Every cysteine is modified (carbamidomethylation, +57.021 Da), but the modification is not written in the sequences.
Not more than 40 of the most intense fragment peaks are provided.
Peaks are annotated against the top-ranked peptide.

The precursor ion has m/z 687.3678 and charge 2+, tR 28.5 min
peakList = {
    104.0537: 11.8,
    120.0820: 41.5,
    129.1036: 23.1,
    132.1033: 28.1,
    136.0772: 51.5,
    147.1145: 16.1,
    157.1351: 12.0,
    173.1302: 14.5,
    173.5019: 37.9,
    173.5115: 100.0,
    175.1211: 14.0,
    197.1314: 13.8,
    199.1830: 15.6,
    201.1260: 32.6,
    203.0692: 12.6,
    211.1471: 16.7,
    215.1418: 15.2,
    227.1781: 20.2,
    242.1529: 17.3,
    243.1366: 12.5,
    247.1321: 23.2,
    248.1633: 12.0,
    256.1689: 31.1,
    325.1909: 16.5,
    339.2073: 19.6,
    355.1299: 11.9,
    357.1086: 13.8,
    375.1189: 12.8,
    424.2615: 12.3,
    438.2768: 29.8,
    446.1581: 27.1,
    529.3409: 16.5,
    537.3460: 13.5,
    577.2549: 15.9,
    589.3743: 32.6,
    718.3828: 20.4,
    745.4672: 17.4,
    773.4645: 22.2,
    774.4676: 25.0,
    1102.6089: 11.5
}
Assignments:
132.1033  y1 +I
247.1321  y2 +D
577.2549  y6
256.1689  b3 +VGV
424.2615  b5-H2O
537.3460  b6-H2O
129.1036  a2
Ranking: {"VGVVSILEAGDSDI": 0.65}

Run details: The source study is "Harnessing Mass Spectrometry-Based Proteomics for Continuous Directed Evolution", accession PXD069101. The sample was obtained from Saccharomyces cerevisiae. The sample: method: nano C18 LC, Orbitrap Fusion DDA, label-free. Protease: trypsin. Frag. method: HCD.